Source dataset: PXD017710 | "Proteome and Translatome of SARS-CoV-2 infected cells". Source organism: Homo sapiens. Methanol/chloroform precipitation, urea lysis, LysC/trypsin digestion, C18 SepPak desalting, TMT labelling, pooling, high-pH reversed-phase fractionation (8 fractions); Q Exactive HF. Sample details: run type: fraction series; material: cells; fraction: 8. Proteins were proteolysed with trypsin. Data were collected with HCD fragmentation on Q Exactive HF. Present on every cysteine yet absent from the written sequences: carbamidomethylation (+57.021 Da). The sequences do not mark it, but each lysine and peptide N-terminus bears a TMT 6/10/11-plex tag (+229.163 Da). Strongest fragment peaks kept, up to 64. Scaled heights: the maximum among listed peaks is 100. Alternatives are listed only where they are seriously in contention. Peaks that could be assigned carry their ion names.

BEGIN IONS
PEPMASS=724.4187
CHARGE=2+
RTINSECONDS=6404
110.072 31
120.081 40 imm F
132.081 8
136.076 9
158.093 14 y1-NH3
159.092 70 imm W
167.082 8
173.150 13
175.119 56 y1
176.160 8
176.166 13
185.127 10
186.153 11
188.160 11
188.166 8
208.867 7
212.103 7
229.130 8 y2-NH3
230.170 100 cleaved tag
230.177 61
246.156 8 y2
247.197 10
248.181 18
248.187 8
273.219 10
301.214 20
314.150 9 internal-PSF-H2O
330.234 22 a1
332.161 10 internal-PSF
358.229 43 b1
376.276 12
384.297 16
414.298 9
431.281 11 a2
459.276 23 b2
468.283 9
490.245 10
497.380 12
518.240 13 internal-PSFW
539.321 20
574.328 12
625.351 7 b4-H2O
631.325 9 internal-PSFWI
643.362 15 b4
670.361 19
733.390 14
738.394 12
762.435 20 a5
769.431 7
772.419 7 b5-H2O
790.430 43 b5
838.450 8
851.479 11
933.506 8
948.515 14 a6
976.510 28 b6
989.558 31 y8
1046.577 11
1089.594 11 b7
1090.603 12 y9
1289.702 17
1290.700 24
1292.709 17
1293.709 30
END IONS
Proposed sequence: QTPSFWILAR
P(correct): 0.99
Calculated monoisotopic mass: 1446.8186 Da | Precursor mass error: +2.9 ppm | Intensity explained: 53% | Backbone bonds with an ion: 8 of 9 | From protein: NEDD8-activating enzyme E1 regulatory subunit (NAE1, Q13564) | Location: 300-309 | Precursor neutral mass: 1446.823 Da